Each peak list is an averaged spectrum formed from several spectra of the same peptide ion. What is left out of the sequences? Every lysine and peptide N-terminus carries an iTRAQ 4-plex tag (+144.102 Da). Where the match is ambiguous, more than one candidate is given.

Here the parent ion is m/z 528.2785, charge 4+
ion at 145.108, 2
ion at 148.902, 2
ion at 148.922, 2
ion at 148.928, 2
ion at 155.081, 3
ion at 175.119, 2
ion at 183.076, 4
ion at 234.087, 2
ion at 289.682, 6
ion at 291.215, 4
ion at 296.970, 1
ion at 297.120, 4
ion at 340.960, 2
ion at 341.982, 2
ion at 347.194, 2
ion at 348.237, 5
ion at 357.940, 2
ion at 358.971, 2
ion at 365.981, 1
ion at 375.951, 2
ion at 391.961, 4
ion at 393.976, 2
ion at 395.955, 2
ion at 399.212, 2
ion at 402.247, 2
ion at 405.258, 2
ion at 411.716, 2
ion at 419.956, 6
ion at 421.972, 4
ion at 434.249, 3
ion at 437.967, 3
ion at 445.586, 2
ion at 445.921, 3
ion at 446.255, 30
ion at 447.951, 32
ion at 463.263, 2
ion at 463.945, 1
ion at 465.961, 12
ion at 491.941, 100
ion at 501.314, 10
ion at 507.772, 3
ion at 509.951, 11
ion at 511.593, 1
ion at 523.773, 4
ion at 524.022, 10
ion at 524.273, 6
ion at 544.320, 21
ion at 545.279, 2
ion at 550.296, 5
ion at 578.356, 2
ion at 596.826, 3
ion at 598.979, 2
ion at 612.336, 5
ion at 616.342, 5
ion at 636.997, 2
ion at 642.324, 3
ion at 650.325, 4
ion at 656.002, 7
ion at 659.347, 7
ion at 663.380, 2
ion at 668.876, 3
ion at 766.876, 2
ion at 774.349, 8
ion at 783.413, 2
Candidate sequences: {"GNTQNDIKEEDKMR": "99%"}
PTMs: only the fixed ones | Elemental formula: C78[13C]9H148N25[15N]3O30S | Intensity explained: 26% | Bonds covered: 9 of 13
Annotated peaks:
whole tag	145.108
y1	175.119
y3++	289.682
y4++	347.194
b3-H2O	399.212
y5++	411.716
y8+++	446.255
internal DIK	501.314
precursor-H2O++++	523.773
precursor-NH3++++	524.022
precursor-NH3++++ isotope	524.273
b4	545.279
y3	578.356
y12+++	598.979
y7++	612.336
y13+++	636.997
y8++	668.876
b11++	766.876
b6	774.349
y10++	783.413

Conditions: Sample: Plasmodium falciparum. Fragmentation mode: HCD.